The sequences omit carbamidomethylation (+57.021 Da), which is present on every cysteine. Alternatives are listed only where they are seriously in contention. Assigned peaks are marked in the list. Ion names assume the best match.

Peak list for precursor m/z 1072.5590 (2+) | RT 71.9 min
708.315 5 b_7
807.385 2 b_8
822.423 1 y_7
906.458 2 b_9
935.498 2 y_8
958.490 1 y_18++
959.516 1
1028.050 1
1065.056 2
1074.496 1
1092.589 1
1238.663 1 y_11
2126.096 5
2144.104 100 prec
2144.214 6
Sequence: EVTGTGYVVFGVITTESEKK (probable)
Matched intensity: 86% | Bond coverage: 6 of 19 | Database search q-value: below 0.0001 | Residues the ladder does not order: E1-V2, T3-Y7, F10-V12, T14-K20

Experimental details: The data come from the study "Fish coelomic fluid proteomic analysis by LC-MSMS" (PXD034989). Digestion was done with trypsin. Spectra from timsTOF Pro.